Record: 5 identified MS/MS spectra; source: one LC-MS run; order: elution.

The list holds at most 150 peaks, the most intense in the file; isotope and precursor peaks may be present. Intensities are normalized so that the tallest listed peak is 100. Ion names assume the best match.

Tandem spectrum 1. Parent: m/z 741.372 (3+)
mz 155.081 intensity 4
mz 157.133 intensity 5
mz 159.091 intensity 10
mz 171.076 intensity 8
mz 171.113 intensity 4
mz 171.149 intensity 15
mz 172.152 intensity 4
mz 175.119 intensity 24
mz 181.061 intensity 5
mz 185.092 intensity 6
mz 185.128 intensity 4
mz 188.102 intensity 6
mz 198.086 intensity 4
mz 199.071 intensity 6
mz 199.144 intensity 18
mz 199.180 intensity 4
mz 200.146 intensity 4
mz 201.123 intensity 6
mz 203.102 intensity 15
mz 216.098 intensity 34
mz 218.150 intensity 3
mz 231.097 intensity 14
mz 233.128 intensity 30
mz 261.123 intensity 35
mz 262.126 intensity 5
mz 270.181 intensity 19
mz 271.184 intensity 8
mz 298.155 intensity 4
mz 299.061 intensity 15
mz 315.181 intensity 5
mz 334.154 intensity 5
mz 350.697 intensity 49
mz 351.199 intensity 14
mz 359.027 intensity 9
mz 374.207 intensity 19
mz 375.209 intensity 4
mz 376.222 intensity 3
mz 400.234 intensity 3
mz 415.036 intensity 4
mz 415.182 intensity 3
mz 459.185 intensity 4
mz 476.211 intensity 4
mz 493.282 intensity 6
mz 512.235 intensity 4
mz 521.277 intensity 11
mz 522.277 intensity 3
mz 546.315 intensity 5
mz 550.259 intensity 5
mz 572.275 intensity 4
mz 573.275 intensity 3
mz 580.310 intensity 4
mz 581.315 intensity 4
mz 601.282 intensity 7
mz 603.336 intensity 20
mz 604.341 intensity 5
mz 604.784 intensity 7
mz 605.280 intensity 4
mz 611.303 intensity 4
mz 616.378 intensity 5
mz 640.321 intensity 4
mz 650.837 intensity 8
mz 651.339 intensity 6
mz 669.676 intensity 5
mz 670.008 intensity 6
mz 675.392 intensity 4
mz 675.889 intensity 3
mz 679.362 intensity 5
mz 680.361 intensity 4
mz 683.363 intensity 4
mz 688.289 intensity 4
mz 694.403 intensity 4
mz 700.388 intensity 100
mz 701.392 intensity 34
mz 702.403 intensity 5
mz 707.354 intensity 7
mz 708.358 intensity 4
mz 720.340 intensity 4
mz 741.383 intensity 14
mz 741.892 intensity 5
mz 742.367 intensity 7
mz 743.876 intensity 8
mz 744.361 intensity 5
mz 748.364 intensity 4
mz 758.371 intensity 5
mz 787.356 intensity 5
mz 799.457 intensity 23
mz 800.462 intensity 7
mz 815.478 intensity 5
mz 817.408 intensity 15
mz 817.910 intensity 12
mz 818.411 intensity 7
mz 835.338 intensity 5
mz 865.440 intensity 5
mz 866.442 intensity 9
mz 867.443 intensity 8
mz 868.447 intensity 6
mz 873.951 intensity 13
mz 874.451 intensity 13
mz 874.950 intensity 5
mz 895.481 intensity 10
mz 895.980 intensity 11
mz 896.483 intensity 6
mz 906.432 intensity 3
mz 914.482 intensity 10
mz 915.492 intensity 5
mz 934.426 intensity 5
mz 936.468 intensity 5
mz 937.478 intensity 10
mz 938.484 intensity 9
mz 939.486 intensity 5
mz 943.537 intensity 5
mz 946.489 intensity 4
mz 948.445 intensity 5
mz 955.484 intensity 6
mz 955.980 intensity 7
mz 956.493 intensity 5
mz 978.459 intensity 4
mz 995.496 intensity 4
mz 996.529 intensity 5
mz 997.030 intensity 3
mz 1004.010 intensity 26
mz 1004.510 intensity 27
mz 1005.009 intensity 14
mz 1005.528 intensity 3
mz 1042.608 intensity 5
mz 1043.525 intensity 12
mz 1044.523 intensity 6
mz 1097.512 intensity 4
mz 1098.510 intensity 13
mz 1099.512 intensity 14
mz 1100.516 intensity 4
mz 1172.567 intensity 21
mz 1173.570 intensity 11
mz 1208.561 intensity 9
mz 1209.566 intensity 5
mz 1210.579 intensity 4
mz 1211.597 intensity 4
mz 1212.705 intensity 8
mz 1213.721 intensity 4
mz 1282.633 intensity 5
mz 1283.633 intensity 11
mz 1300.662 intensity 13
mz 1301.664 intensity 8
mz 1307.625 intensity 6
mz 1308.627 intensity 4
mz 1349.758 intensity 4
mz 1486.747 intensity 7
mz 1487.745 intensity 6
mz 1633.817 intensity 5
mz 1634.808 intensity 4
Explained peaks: y1 +R = 175.119; y4 +GWK = 546.315; y5 +G = 603.336; y6 +P = 700.388; y6^2+ = 350.697; y7 +V = 799.457; y7^2+ = 400.234; y8 +D = 914.482; y9 +E = 1043.525; y10 +E = 1172.567; y11 +K = 1300.662; y11^2+ = 650.837; y12 +W = 1486.747; y12^2+ = 743.876; y13 +F = 1633.817; y13^2+ = 817.408; y14^2+ +I = 873.951; y15^2+ +Y = 955.484; y16^2+ +P = 1004.010; y16^3+ = 669.676; b2 +TN = 216.098; b4 +PY = 476.211; y6-17 = 683.363; y11-17 = 1283.633; y14-17^2+ = 865.440; y16-17^2+ = 995.496; b2-18 = 198.086; b2-17 = 199.071; b4-17 = 459.185; b5-17 = 572.275; a2 = 188.102; internal PG = 155.081; internal PY-28 = 233.128; internal PY = 261.123; internal WK = 315.181; internal FW = 334.154; internal PYI = 374.207; internal PYIF = 521.277; internal PYIFW = 707.354; immonium W = 159.091; internal PY iso1 = 262.126; y6^2+ iso1 = 351.199; internal PYI iso1 = 375.209; internal PYIF iso1 = 522.277; y5 iso1 = 604.341; y11^2+ iso1 = 651.339; y16^3+ iso1 = 670.008; y6 iso1 = 701.392; internal PYIFW iso1 = 708.358; y7 iso1 = 800.462; y13^2+ iso1 = 817.910; y13^2+ iso2 = 818.411; y14^2+ iso1 = 874.451; y14^2+ iso2 = 874.950; y8 iso1 = 915.492; y15^2+ iso1 = 955.980; y16^2+ iso1 = 1004.510; y16^2+ iso2 = 1005.009; y9 iso1 = 1044.523; y10 iso1 = 1173.570; y11 iso1 = 1301.664; y12 iso1 = 1487.745; y13 iso1 = 1634.808
Matches:
  TNPYIFWKEEDVPGGWKR (confidence 0.99)
Mods: none | Explained intensity: 60%
Likely co-fragmented peptide: VVALC(+57.02)AGDLGFSAAK, charge 2, m/z 739.89; its peaks: b2 = 199.144; y2 = 218.150; b3 = 270.181; y4 = 376.222; y6 = 580.310; b10 = 956.493

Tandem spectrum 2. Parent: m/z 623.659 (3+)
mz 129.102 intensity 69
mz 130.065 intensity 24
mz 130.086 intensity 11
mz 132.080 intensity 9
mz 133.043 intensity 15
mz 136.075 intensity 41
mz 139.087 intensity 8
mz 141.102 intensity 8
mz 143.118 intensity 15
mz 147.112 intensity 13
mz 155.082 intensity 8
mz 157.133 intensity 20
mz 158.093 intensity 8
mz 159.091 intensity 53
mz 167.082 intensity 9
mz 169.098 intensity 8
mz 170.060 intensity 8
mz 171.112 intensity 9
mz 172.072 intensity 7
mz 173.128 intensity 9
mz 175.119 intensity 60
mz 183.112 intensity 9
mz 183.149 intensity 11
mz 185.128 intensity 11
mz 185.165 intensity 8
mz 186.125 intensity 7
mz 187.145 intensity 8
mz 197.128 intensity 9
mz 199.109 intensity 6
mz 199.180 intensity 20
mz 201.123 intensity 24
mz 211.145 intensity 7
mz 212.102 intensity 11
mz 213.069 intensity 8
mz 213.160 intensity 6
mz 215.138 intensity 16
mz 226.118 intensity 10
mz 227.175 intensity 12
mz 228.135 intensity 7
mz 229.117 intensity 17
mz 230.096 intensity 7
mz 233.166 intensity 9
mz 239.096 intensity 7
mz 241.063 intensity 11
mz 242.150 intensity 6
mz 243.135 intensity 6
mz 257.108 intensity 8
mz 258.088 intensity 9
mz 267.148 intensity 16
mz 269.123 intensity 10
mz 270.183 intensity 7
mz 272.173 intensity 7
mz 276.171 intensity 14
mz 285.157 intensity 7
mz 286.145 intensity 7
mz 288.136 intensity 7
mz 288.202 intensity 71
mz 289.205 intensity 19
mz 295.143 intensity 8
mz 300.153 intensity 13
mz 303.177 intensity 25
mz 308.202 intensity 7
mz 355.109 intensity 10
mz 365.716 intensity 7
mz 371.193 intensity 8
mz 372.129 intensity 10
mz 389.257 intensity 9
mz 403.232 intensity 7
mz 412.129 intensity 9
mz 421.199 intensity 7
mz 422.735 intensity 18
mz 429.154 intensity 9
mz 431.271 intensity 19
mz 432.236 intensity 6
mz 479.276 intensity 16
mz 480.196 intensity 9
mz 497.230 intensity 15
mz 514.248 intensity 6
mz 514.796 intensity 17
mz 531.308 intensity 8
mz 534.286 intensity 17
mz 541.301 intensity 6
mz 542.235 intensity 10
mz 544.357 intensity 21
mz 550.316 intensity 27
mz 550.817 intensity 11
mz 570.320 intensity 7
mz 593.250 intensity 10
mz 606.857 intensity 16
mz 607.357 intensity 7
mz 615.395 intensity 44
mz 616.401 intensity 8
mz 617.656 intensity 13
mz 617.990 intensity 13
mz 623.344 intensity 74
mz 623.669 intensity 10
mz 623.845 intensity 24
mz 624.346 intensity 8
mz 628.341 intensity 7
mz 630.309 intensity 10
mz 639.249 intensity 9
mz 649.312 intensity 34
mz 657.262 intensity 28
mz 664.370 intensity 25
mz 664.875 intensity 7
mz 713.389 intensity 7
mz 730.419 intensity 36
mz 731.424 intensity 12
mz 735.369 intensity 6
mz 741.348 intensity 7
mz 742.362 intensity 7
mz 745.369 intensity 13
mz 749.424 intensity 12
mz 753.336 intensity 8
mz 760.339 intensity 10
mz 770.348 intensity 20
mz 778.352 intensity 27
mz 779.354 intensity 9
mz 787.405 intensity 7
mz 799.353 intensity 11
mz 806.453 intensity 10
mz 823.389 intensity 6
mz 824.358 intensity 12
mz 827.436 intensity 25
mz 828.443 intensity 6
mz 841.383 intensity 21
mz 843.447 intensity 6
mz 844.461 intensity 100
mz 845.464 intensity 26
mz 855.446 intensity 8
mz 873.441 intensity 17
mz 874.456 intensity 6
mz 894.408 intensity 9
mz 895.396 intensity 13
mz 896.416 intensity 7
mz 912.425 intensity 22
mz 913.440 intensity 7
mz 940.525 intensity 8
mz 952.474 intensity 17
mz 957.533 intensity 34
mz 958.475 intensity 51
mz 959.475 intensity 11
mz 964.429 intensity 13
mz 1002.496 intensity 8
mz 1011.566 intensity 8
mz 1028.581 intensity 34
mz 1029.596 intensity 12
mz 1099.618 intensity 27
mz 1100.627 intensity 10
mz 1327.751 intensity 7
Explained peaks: y1 +R = 175.119; y2 +Q = 303.177; y3 +K = 431.271; y4 +L = 544.357; y5 +A = 615.395; y5^2+ = 308.202; y6 +D = 730.419; y6^2+ = 365.716; y7 +N = 844.461; y7^2+ = 422.735; y8 +I = 957.533; y8^2+ = 479.276; y9 +A = 1028.581; y9^2+ = 514.796; y10 +A = 1099.618; y10^2+ = 550.316; y11^2+ +I = 606.857; y12 +D = 1327.751; y12^2+ = 664.370; y14^2+ +GI = 749.424; y15^2+ +N = 806.453; b2 +C(+57.02)P = 258.088; b3 +N = 372.129; b4 +G = 429.154; b5 +I = 542.235; b6 +D = 657.262; b7 +I = 770.348; b8 +A = 841.383; b9 +A = 912.425; y1-17 = 158.093; y6-17 = 713.389; y7-17 = 827.436; y8-17 = 940.525; y9-17 = 1011.566; y10-18^2+ = 541.301; b3-17 = 355.109; b4-17 = 412.129; b6-18 = 639.249; b8-17 = 824.358; b9-18 = 894.408; b9-17 = 895.396; a1 = 133.043; a2 = 230.096; parent-18^3+ = 617.656; internal GI-28 = 143.118; internal IA-28 = 157.133; internal GI = 171.112; internal NG = 172.072; internal IA = 185.128; internal ID-28 = 201.123; internal PN = 212.102; internal IN = 228.135; internal ID = 229.117; internal PNG = 269.123; internal NGI = 285.157; internal DIA = 300.153; internal DIAA = 371.193; y10^2+ iso1 = 550.817; y11^2+ iso1 = 607.357; y5 iso1 = 616.401; parent-18^3+ iso1 = 617.990; y12^2+ iso1 = 664.875; y6 iso1 = 731.424; y7-17 iso1 = 828.443; y7 iso1 = 845.464; y10 iso1 = 1100.627
Matches:
  C(+57.02)PNGIDIAAINDALKQR (confidence 0.99)
Mods: carbamidomethylation on C1 | Explained intensity: 49%

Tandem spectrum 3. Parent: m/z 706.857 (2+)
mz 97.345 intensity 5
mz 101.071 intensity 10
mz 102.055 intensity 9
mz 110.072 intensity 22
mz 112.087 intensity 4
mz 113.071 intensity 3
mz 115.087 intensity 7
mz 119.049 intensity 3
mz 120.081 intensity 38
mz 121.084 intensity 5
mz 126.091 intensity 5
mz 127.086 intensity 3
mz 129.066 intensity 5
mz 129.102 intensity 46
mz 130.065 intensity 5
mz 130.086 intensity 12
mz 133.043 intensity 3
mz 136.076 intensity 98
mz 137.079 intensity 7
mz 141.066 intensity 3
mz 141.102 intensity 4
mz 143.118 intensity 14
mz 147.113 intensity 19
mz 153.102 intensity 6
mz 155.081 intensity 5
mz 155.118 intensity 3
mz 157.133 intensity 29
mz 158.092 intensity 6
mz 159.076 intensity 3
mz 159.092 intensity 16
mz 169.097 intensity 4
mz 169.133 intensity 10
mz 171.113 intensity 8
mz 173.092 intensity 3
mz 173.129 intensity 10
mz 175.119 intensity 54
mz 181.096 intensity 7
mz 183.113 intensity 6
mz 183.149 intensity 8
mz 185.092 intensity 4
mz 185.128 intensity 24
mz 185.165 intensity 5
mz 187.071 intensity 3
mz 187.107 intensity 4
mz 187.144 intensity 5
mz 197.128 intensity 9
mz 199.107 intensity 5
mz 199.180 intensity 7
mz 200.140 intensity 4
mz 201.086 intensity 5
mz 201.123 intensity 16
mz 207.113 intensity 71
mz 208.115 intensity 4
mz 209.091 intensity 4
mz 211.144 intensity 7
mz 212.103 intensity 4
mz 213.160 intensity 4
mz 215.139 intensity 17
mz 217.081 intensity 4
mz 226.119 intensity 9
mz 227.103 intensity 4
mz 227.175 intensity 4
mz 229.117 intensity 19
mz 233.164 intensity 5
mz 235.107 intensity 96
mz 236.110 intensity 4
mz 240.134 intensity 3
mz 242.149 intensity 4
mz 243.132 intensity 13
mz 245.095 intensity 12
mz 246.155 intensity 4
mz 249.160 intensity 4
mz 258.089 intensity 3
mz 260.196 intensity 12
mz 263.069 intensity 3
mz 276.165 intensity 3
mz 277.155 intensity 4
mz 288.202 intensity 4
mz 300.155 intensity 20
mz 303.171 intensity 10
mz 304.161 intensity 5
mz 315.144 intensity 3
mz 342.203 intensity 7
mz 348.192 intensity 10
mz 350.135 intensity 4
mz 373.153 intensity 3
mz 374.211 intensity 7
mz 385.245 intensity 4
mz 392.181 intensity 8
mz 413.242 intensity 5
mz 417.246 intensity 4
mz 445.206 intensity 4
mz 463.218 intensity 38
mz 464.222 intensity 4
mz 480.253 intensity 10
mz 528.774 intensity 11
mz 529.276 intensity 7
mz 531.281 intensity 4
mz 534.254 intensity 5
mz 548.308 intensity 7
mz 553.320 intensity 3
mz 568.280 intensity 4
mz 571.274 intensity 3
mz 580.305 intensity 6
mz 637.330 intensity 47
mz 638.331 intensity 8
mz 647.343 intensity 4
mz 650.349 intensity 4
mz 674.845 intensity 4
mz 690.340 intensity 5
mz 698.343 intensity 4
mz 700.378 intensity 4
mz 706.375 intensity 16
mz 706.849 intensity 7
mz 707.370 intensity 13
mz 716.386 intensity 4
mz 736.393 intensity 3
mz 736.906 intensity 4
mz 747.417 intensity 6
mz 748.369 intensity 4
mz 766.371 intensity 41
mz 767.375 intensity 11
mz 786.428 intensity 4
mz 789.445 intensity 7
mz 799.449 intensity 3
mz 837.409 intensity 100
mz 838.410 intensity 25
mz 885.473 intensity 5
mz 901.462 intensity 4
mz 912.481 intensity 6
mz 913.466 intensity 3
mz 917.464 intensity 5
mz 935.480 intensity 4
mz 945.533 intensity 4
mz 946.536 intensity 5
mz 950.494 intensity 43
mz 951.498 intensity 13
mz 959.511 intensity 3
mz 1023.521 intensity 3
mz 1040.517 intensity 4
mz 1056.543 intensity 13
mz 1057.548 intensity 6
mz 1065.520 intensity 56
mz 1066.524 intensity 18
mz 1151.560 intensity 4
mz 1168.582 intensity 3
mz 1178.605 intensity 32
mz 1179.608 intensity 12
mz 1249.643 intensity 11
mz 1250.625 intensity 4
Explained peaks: y1 +R = 175.119; y2 +E = 304.161; y3 +L = 417.246; y4 +Y = 580.305; y5 +G = 637.330; y6 +E = 766.371; y7 +A = 837.409; y8 +I = 950.494; y9 +D = 1065.520; y10 +L = 1178.605; y11 +A = 1249.643; b2 +YA = 235.107; b3 +L = 348.192; b4 +D = 463.218; b6 +IA = 647.343; y1-17 = 158.092; b4-18 = 445.206; a2 = 207.113; parent-17^2+ = 698.343; internal AL-28 = 157.133; internal EG-28 = 159.076; internal AE-28 = 173.092; internal AL = 185.128; internal EG = 187.071; internal AE = 201.086; internal LD-28 = 201.123; internal LE-28 = 215.139; internal LD = 229.117; internal LE = 243.132; internal YL-28 = 249.160; internal YL = 277.155; internal ALD = 300.155; internal LDI = 342.203; internal EGY = 350.135; internal ALDI = 413.242; immonium E = 102.055; immonium R-17 = 112.087; immonium Y = 136.076; immonium Y iso1 = 137.079; a2 iso1 = 208.115; b2 iso1 = 236.110; b4 iso1 = 464.222; y5 iso1 = 638.331; y6 iso1 = 767.375; y7 iso1 = 838.410; y8 iso1 = 951.498; y9 iso1 = 1066.524; y10 iso1 = 1179.608
Matches:
  YALDIAEGYLER (confidence 0.99)
Mods: none | Explained intensity: 60%

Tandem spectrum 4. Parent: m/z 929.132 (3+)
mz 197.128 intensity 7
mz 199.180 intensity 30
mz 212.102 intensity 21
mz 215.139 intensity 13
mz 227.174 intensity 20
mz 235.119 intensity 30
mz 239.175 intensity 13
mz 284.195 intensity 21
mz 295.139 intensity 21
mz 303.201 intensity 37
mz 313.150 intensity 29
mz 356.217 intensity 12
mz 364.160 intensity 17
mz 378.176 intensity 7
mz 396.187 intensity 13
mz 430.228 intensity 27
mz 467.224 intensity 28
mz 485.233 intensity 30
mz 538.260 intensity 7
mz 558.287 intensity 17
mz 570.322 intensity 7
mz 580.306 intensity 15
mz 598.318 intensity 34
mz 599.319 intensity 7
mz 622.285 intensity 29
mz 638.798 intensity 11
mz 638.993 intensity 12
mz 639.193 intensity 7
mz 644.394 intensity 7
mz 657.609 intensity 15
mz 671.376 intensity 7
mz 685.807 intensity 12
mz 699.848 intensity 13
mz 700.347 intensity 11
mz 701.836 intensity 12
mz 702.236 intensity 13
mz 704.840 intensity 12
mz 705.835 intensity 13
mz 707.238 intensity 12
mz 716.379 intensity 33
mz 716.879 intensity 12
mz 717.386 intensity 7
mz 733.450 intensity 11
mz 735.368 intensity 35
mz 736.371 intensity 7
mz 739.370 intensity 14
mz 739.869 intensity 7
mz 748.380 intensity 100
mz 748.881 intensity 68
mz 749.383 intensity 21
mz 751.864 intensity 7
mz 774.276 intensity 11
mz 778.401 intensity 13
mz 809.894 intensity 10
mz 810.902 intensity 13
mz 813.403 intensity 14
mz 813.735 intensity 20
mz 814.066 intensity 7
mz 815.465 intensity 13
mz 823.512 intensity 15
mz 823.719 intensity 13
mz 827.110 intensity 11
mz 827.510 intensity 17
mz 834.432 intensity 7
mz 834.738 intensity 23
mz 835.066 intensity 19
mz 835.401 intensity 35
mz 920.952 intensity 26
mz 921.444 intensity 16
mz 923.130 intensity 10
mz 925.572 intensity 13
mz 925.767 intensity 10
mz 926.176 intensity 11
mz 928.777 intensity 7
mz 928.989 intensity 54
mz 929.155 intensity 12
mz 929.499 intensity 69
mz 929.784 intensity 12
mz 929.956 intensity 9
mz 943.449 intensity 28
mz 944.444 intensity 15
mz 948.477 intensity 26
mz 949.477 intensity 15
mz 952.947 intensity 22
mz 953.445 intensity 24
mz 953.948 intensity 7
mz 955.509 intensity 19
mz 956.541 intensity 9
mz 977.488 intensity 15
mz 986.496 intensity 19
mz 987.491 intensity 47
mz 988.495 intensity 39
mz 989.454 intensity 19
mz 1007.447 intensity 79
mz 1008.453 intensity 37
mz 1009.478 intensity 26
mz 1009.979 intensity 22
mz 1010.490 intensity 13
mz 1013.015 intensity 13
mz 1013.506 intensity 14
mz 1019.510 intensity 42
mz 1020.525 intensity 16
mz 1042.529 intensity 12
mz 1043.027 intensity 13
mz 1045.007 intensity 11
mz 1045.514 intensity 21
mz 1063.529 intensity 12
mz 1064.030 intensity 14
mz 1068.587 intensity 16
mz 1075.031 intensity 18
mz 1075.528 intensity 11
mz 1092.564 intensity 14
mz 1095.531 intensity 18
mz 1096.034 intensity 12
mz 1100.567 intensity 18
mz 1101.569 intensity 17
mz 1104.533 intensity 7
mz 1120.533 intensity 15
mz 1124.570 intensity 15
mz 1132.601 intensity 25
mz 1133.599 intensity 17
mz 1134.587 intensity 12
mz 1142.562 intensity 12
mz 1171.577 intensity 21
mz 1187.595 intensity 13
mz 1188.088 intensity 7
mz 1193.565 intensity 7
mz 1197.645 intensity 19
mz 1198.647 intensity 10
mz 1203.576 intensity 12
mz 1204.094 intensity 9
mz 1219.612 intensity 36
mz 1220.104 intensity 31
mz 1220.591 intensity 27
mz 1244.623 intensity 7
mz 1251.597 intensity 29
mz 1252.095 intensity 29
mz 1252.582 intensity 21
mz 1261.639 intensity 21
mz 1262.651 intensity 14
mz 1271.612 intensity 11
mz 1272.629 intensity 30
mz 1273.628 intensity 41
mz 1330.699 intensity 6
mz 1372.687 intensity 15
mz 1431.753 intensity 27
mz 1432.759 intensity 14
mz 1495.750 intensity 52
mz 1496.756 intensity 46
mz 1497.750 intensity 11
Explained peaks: y3 +GVK = 303.201; y6 +GM(+15.99)D = 622.285; y7 +L = 735.368; y8 +V = 834.432; y9 +N = 948.477; y10 +A = 1019.510; y11 +I = 1132.601; y12 +E = 1261.639; y13^2+ +H = 699.848; y14 +P = 1495.750; y14^2+ = 748.380; y17^2+ +FM(+15.99)D = 952.947; y18^2+ +I = 1009.478; y19^2+ +A = 1045.007; y20^2+ +T = 1095.531; y24^2+ = 1251.597; y24^3+ = 834.738; b3 +AVL = 284.195; y11-17^2+ = 558.287; y12-64 = 1197.645; y12-17 = 1244.623; y14-64 = 1431.753; y14-64^2+ = 716.379; y14-18^2+ = 739.370; y18-64^2+ = 977.488; y20-64^2+ = 1063.529; b13-18 = 1272.629; parent-18^3+ = 923.130; internal PGG = 212.102; internal PGGT = 313.150; internal PHE = 364.160; internal PGGTTA = 485.233; y13^2+ iso1 = 700.347; y14-64^2+ iso1 = 716.879; y14-64^2+ iso2 = 717.386; y7 iso1 = 736.371; y14-18^2+ iso1 = 739.869; y14^2+ iso1 = 748.881; y14^2+ iso2 = 749.383; y24^3+ iso1 = 835.066; y24^3+ iso2 = 835.401; y9 iso1 = 949.477; y17^2+ iso1 = 953.445; y17^2+ iso2 = 953.948; y18^2+ iso1 = 1009.979; y19^2+ iso1 = 1045.514; y20-64^2+ iso1 = 1064.030; y20^2+ iso1 = 1096.034; y11 iso1 = 1133.599; y12-64 iso1 = 1198.647; y24^2+ iso1 = 1252.095; y12 iso1 = 1262.651; b13-18 iso1 = 1273.628; y14-64 iso1 = 1432.759; y14 iso1 = 1496.756; y14 iso2 = 1497.750
Matches:
  AVLPGGTTAIFM(+15.99)DPHEIANVLGM(+15.99)DGVK (confidence 0.99)
Mods: oxidation on M12 and oxidation on M23 | Explained intensity: 45%

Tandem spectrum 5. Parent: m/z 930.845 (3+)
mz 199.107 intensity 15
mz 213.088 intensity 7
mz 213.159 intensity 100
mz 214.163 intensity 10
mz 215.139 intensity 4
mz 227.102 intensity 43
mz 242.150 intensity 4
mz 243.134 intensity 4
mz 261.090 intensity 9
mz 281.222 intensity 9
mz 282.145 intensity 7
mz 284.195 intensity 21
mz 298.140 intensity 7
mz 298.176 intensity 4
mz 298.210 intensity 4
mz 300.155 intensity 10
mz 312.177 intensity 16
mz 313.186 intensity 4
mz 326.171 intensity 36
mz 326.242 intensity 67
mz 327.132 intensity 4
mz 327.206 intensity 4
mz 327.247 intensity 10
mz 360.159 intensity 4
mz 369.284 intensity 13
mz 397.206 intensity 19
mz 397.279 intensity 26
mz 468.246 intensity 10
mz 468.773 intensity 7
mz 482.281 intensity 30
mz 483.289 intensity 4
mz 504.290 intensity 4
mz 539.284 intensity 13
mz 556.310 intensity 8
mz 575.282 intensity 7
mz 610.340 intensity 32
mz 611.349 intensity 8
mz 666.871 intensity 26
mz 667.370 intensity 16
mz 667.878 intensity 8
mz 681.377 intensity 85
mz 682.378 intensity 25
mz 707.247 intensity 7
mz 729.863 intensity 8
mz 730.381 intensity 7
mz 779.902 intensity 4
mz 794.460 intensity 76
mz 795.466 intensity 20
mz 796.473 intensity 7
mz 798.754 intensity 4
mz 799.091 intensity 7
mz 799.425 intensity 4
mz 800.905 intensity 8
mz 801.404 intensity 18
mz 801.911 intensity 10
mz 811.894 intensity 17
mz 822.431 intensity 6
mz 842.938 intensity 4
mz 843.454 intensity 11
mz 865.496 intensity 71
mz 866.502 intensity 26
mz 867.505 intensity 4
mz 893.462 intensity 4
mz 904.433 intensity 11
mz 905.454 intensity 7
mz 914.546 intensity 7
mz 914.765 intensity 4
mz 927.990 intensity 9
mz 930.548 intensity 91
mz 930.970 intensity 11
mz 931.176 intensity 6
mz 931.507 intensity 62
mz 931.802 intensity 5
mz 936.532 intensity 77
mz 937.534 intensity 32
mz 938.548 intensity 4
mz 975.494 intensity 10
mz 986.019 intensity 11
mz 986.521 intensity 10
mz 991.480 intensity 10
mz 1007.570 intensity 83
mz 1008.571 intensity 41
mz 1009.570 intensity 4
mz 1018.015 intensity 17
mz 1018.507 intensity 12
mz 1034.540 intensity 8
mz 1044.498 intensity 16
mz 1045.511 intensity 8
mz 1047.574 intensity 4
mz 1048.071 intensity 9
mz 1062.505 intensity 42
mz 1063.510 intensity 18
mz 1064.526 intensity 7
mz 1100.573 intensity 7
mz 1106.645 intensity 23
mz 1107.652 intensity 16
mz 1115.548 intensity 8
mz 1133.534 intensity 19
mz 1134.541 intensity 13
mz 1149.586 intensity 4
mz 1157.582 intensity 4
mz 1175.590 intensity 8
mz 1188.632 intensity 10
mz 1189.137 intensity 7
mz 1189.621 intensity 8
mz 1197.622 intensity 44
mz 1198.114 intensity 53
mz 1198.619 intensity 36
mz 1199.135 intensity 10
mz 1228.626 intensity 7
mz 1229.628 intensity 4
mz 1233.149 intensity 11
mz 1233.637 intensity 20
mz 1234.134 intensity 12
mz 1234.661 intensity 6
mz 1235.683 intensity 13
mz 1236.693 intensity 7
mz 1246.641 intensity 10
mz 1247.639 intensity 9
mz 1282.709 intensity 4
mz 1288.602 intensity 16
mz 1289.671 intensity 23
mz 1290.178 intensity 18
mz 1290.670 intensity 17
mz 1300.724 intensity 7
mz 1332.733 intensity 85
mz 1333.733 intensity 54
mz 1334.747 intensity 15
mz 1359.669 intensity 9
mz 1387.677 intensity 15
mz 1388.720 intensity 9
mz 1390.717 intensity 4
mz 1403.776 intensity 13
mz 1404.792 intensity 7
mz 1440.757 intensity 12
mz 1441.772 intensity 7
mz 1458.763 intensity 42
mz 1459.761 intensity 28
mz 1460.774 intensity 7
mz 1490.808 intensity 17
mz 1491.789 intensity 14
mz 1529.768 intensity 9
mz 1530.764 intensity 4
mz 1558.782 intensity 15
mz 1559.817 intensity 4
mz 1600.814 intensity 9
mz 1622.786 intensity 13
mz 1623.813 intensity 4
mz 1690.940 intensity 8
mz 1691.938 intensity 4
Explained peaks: y2 +HR = 312.177; y4 +GI = 482.281; y5 +Q = 610.340; y6 +A = 681.377; y7 +I = 794.460; y8 +A = 865.496; y9 +A = 936.532; y9^2+ = 468.773; y10 +A = 1007.570; y10^2+ = 504.290; y11 +V = 1106.645; y12 +E = 1235.683; y13 +P = 1332.733; y13^2+ = 666.871; y14 +A = 1403.776; y15 +S = 1490.808; y20^2+ = 1048.071; y23^2+ +PDS = 1197.622; y24^2+ +A = 1233.149; y24^3+ = 822.431; y25^2+ +I = 1289.671; b2 +IV = 213.159; b3 +I = 326.242; b4 +A = 397.279; b8 = 843.454; b12 = 1300.724; b14 +SA = 1458.763; b16^2+ +PE = 842.938; b18^2+ +VA = 927.990; b12-18 = 1282.709; b14-18 = 1440.757; a4 = 369.284; internal PE-28 = 199.107; internal PD = 213.088; internal PE = 227.102; internal VAA = 242.150; internal EVA-18 = 282.145; internal VIA = 284.195; internal APE = 298.140; internal EVA = 300.155; internal IAQ = 313.186; internal PEV = 326.171; internal IAPD = 397.206; internal PEVAA = 468.246; internal PEVAAA = 539.284; internal PDSFK = 575.282; b2 iso1 = 214.163; b3 iso1 = 327.247; y4 iso1 = 483.289; y5 iso1 = 611.349; y13^2+ iso1 = 667.370; y6 iso1 = 682.378; y7 iso1 = 795.466; y7 iso2 = 796.473; y8 iso1 = 866.502; y8 iso2 = 867.505; y9 iso1 = 937.534; y10 iso1 = 1008.571; y10 iso2 = 1009.570; y11 iso1 = 1107.652; y23^2+ iso1 = 1198.114; y23^2+ iso2 = 1198.619; y12 iso1 = 1236.693; y25^2+ iso1 = 1290.178; y25^2+ iso2 = 1290.670; y13 iso1 = 1333.733; y13 iso2 = 1334.747; b14-18 iso1 = 1441.772; b14 iso1 = 1459.761; b14 iso2 = 1460.774
Matches:
  IVIAPDSFKESLSAPEVAAAIAQGIHR (confidence 0.99)
Mods: none | Explained intensity: 67%

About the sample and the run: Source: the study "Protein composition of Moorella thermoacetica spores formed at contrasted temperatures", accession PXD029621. Derived from Moorella thermoacetica ATCC 39073. The study asks how sporulation temperature affects the structure and protein composition of Moorella thermoacetica spores. Spores were produced at the optimal (55 °C) or low-limit (45 °C) temperature, and total spore protein extracts were compared by label-free shotgun proteomics on three biological replicates per temperature. Spores lysed by bead beating, proteins given a short SDS-PAGE migration and in-gel trypsin digestion; nanoLC C18 75-min gradient on a Q Exactive Plus, data-dependent HCD, label-free spectral counting. Experimental condition: strain: ATCC 39073; material: spores; treatment: sporulation at 55 °C; medium: meat liver agar; extract: total spore protein extract. The peptides result from digestion with trypsin. Setup: Exactive Plus, HCD.